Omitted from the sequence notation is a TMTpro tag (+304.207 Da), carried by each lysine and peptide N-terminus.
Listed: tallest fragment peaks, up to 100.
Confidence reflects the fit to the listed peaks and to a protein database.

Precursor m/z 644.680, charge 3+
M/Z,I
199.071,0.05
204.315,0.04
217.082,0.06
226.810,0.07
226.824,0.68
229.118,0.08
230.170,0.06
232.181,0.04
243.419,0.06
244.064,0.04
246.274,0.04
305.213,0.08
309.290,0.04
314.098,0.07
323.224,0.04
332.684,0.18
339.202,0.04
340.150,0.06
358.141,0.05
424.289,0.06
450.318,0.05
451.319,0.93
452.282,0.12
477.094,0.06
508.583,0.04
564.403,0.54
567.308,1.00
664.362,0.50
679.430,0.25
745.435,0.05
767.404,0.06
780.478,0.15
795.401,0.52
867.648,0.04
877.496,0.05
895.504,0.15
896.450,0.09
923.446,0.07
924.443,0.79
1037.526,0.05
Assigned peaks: y1 +K (451.32) | y2 +I (564.40) | y3 +D (679.43) | y4 +T (780.48) | y5 +D (895.50) | b1 +F (452.28) | b2 +D (567.31) | b3 +P (664.36) | b4 +M (795.40) | b5 +E (924.44) | b6 +I (1037.53) | y5-H2O (877.50) | a1 (424.29) | a4 (767.40) | a5 (896.45) | internal-DT-H2O (199.07) | internal-DT (217.08) | internal-ID (229.12) | internal-PME (358.14) | tag ion (305.21)
Call: FDPMEIDTDIK (almost certain, 99%)
Mods: only the fixed ones; Intensity explained: 76%; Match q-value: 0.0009; Taxon: Bdellovibrio bacteriovorus; Order taken from the database: none

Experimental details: Taxon: Bdellovibrio bacteriovorus HD100. Sample conditions: strain: HD100 and K-12 MG1655; material: cell pellet; genotype: wild type; medium: Ca/HEPES buffer. The protein sample was treated with trypsin for digestion. Instrument for these spectra: Orbitrap Fusion Lumos.